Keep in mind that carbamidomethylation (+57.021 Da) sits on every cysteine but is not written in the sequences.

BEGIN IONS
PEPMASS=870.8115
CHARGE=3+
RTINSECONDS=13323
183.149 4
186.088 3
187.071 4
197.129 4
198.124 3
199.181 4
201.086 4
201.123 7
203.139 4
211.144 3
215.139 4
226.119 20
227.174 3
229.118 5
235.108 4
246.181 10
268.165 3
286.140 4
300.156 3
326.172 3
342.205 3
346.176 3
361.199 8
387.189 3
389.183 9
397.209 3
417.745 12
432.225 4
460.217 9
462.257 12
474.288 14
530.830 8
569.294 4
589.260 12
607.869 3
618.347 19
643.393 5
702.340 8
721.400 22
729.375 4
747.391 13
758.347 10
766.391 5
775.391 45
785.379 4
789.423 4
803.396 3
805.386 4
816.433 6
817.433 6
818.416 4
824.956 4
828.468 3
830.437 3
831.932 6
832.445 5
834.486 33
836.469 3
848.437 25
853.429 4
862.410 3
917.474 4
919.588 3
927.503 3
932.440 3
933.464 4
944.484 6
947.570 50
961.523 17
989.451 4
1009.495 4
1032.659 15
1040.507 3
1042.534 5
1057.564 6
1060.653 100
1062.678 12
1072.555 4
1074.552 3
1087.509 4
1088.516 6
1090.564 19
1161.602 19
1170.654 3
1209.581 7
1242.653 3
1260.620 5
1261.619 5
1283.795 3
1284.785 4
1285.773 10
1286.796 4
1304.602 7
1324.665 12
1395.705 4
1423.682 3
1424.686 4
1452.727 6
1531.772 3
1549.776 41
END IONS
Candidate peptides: not identified

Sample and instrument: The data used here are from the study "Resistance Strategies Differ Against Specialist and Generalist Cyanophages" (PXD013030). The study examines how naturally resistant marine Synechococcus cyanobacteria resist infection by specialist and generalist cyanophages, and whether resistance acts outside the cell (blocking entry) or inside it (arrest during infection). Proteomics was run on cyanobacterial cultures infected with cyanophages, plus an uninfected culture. Conditions of this sample: organism: Synechococcus; treatment: cyanophage infection. Proteolytic enzyme: trypsin. Acquisition details: instrument Q Exactive, fragmentation HCD.